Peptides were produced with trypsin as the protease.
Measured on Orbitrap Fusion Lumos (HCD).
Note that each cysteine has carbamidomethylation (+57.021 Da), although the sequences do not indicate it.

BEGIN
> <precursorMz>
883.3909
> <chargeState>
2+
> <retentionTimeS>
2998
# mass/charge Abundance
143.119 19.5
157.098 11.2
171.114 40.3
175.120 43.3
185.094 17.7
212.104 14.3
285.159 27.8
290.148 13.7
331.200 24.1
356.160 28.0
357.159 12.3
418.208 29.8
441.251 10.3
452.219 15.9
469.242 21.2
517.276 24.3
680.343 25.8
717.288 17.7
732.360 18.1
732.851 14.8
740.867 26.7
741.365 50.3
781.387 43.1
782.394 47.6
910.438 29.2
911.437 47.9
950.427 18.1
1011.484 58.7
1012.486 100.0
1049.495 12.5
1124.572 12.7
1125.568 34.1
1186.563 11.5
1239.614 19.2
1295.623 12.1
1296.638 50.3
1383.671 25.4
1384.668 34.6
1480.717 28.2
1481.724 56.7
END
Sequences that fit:
1. TDESFHVFDENNPSK	good, 90%
Modified residues: none; Formula: C76H108N20O29; Theoretical neutral mass: 1764.7591 Da; Precursor mass error: +4.6 ppm; Share of listed intensity explained: 7%; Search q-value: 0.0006; Measured neutral mass: 1764.767 Da; Order not fixed by the main ion series: T1-F5, F8-N12, P13-K15
Assigned peaks: [(331.200, "y3"), (717.288, "b6"), (950.427, "y8"), (1049.495, "y9"), (1186.563, "y10")]
Probable co-eluting peptide: VANPSGNLTETYVQDR (2+), giving b2 171.114, y1 175.120, b3 285.159, y2 290.148, y3 418.208, b5 469.242, y4 517.276, y5 680.343, y6 781.387, y7 910.438, y8 1011.484, y9 1124.572, y11 1295.623